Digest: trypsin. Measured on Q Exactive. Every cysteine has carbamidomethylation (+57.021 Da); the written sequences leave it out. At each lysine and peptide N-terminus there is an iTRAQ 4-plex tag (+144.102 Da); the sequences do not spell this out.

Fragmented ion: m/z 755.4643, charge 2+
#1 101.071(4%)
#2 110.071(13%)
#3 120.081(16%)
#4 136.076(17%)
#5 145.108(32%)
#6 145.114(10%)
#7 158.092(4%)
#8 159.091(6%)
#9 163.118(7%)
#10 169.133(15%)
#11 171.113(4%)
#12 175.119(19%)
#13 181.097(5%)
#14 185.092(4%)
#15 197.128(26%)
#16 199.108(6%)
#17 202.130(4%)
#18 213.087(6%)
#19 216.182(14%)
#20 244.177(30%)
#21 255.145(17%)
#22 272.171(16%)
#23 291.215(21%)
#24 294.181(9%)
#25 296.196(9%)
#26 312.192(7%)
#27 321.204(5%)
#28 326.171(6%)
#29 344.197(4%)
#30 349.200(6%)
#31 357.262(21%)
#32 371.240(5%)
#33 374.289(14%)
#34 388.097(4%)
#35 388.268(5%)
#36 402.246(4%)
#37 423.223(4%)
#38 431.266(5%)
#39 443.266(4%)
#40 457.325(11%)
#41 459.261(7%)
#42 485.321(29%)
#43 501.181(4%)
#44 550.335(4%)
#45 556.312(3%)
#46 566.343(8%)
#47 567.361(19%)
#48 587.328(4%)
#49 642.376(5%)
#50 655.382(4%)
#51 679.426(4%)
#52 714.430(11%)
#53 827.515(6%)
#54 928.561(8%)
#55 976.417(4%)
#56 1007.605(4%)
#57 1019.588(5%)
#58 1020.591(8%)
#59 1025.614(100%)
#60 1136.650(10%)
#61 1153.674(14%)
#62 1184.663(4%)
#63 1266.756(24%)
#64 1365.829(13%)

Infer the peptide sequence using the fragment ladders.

The neutral mass calculated from the precursor m/z 755.4643 and charge 2+ is 1508.914 Da.

y ladder (C-terminus first), start = water + proton (19.018):
y1 175.119: +156.101 = R
y2 272.171: +97.052 = P
y3 371.240: +99.069 = V
y5 567.361: +196.121 = possibly P + V (order not shown)
y6 714.430: +147.069 = F
y7 827.515: +113.085 = L/I
y8 928.561: +101.046 = T
y9 1025.614: +97.053 = P
y10 1153.674: +128.060 = Q
y11 1266.756: +113.082 = L/I
Spacing between the final y ion and MH+: 243.17 = V with the terminal +144.10

Stepping through the b ions from the N-terminus, beginning from a proton (1.007):
b1 244.177: +243.170 = V with the terminal +144.10
b2 357.262: +113.085 = L/I
b3 485.321: +128.059 = Q

These steps get as far as VLQPTLF<196.121>VPR, leaving the gaps open. L = Leu or Ile.

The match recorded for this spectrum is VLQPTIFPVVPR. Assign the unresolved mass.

Gap 196.121 -> PV (196.121)
Total: 1508.920 Da calculated, 1508.914 Da from the precursor.

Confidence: 99%
Annotated peaks: 175.119 (y1); 272.171 (y2); 371.240 (y3); 567.361 (y5); 714.430 (y6); 827.515 (y7); 928.561 (y8); 1025.614 (y9); 1153.674 (y10); 1266.756 (y11); 244.177 (b1); 357.262 (b2); 485.321 (b3); 158.092 (y1-17); 255.145 (y2-17); 550.335 (y5-17); 1007.605 (y9-18); 1136.650 (y10-17); 216.182 (a1); 457.325 (a3); 169.133 (internal PV-28); 171.113 (internal PT-28); 181.097 (internal PT-18); 197.128 (internal PV); 199.108 (internal PT); 294.181 (internal PTI-18); 296.196 (internal PVV); 312.192 (internal PTI); 344.197 (internal FPV); 443.266 (internal FPVV); 459.261 (internal PTIF); 556.312 (internal PTIFP); 655.382 (internal PTIFPV); 101.071 (immonium Q); 120.081 (immonium F); 145.108 (cleaved tag)